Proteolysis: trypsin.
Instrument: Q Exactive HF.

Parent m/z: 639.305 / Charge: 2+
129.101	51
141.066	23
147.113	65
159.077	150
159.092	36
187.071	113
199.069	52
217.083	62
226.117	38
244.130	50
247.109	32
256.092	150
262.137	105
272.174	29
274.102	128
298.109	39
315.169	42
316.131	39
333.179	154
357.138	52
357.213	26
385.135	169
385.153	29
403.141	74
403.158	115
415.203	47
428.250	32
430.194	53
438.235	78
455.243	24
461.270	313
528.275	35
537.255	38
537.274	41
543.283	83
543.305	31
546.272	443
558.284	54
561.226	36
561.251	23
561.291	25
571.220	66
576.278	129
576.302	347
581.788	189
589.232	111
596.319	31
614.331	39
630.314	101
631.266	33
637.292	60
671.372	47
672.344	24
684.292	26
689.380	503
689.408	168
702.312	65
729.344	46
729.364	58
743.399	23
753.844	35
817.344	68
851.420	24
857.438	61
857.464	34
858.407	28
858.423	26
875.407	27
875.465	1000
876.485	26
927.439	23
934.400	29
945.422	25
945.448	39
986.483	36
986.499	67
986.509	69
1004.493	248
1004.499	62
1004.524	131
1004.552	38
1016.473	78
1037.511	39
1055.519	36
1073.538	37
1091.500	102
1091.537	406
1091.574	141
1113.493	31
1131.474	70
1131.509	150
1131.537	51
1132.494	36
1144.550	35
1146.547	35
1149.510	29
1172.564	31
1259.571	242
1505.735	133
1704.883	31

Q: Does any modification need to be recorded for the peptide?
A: No modifications to list.

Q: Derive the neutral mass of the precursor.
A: It comes to 1276.595 Da, via (m/z − 1.00728) × 2.

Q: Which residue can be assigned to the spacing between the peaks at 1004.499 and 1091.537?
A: Gap 87.038: serine (S), residue mass 87.032.

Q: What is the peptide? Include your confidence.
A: DASEWLDKADK (99%)

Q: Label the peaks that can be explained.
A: 129.10: y(1)-H2O, 147.11: y(1), 159.08: a(2), 159.09: imm W, 187.07: b(2), 217.08: SE internal, 244.13: y(2)-H2O, 256.09: b(3)-H2O, 262.14: y(2), 274.10: b(3), 315.17: y(3)-H2O, 316.13: EW internal, 333.18: y(3), 357.21: LDK internal, 385.14: b(4)-H2O, 403.14: b(4), 428.25: LDKA internal, 430.19: DKAD internal, 438.24: y(7)^2, 461.27: y(4), 537.27: y(9)-H2O^2, 546.27: y(9)^2, 558.28: y(5)-H2O, 571.22: b(5)-H2O, 576.30: y(5), 581.79: y(10)^2, 589.23: b(5), 671.37: y(6)-H2O, 672.34: y(6)-NH3, 684.29: b(6)-H2O, 689.38: y(6), 702.31: b(6), 817.34: b(7), 857.46: y(7)-H2O, 858.42: y(7)-NH3, 875.47: y(7), 927.44: b(8)-H2O, 945.42: b(8), 986.50: y(8)-H2O, 1004.50: y(8), 1016.47: b(9), 1073.54: y(9)-H2O, 1091.54: y(9), 1113.49: b(10)-H2O, 1131.51: b(10), 1144.55: y(10)-H2O

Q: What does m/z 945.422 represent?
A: The m/z 945.422 peak is b(8), meaning the first 8 residues (DASEWLDK), charge 1+.

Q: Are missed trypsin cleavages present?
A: Cleavage did not occur after K8; the total is 1.

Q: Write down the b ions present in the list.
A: b2, b3, b4, b5, b6, b7, b8, b9 and b10.

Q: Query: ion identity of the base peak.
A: Peak m/z 875.465 -> y(7): the last 7 residues (WLDKADK), charge 1+.